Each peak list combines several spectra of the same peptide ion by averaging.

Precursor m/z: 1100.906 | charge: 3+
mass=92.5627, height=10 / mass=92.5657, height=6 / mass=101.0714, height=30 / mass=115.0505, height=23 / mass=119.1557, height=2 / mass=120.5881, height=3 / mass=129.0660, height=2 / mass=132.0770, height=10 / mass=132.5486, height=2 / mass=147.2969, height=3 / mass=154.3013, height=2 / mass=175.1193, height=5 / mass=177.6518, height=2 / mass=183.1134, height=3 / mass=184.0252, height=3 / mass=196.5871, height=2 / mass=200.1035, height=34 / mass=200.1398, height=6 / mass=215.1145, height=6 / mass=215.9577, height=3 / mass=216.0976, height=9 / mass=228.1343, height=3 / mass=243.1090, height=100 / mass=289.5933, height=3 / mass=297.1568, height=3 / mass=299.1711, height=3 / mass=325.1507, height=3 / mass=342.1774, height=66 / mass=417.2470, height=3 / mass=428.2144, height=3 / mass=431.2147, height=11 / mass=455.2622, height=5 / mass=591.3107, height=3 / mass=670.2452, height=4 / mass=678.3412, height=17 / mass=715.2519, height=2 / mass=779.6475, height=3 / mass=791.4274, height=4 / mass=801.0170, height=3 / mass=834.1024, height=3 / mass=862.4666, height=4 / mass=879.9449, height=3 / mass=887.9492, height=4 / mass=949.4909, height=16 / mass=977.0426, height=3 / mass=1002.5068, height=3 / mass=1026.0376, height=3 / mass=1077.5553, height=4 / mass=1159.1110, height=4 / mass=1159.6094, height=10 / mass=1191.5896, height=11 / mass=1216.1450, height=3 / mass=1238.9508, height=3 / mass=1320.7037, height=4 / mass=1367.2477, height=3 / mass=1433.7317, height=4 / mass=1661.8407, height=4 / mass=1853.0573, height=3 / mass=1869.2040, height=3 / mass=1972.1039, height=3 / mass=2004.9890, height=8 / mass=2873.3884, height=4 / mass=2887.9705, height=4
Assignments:
y1+ 175.1193
y3+ 417.2470
y5+ 591.3107
y6+ 678.3412
y7+ 791.4274
y8+ 862.4666
y9+ 949.4909
y10+ 1077.5553
y11+ 1191.5896
y13+ 1433.7317
y16++ 887.9492
y18++ 1002.5068
y21++ 1159.1110
int. NNI 342.1774
imm(Q) 101.0714
y21++ isotope 1159.6094
ID: [Acetyl]-AQ[Deamidated]VINTNSLSLITQNNINKNQSALSSSIER, uncertain, 60%; or [Acetyl]-AQVINTNSLSLITQNN[Deamidated]INKNQSALSSSIER, outside chance, 25%; or [Acetyl]-AQVINTN[Deamidated]SLSLITQNNINKNQSALSSSIER, outside chance, 5%
Protein's organism: Escherichia coli

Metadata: The material is from Escherichia coli. Which fragmentation method? HCD.